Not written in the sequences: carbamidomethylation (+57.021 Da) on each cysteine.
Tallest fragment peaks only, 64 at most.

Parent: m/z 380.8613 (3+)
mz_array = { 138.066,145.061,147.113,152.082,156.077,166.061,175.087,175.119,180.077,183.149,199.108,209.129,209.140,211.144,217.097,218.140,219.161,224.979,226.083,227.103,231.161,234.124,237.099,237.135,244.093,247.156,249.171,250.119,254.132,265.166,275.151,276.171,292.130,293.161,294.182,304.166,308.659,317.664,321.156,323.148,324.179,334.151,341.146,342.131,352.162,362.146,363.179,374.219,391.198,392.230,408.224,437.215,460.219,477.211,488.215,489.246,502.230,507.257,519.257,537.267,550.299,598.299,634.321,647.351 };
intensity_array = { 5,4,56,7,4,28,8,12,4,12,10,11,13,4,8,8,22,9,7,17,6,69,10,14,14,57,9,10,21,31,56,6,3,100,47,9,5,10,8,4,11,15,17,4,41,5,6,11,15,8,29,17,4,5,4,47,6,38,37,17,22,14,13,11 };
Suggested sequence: [+42.0106]-LHVDPENFK, 0.99
Formula: C52H77N13O16; Monoisotopic mass: 1139.5611 Da; Share of listed intensity explained: 61%; Cleavages seen: 7 of 8; Measured neutral mass: 1139.562 Da; Order not shown by the fragments: L1-H2
Annotation: 293.16: b(2); 147.11: y(1); 275.15: b(2)-H2O; 294.18: y(2); 489.25: b(4)-H2O; 352.16: internal HVD; 507.26: b(4); 519.26: y(4)-H2O; 265.17: a(2); 408.22: y(3); 254.13: b(4)²⁺; 341.15: internal PEN; 537.27: y(4); 227.10: internal PE; 391.20: y(3)-NH3; 237.14: internal HV; 244.09: internal EN; 634.32: y(5); 209.14: internal HV-CO; 374.22: b(3)-H2O; 199.11: internal PE-CO; 317.66: y(5)²⁺; 392.23: b(3); 226.08: internal EN-H2O; 276.17: y(2)-H2O; 308.66: y(5)-H2O²⁺; 342.13: internal DPE; 488.22: internal PENF

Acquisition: Species sampled: Homo sapiens. Recorded for this sample: clinical group: histologically normal; time: fetal; material: gut; extract: SDS-PAGE gel protein fractionation; method: gel fractionation, LTQ Orbitrap Velos; fraction: 24. The digestion used trypsin. Fragmentation mode: HCD.